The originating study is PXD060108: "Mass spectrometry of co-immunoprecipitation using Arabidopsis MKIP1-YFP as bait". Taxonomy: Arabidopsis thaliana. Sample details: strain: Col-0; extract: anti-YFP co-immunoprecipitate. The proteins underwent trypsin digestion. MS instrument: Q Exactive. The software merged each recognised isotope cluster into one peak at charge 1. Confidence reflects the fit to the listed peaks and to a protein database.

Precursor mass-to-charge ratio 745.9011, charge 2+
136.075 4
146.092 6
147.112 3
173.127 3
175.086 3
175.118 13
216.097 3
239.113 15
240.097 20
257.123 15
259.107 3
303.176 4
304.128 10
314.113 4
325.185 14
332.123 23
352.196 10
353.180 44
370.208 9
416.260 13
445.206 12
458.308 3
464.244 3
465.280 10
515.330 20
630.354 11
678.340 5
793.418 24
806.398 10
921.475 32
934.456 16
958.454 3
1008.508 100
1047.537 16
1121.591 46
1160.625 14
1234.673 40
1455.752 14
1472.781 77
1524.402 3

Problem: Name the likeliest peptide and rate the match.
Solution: QQLLSQYDVLQR
Confidence: secure

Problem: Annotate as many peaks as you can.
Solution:
175.118	y1
303.176	y2
416.260	y3
515.330	y4
630.354	y5
793.418	y6
921.475	y7
1008.508	y8
1121.591	y9
1234.673	y10
257.123	b2
370.208	b3
239.113	b2-H2O
240.097	b2-NH3
352.196	b3-H2O
353.180	b3-NH3
465.280	b4-H2O
958.454	b8-H2O
216.097	int(SQ)
136.075	imm. Y

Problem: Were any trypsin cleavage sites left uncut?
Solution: Count: 0.

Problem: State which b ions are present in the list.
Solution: b2 and b3.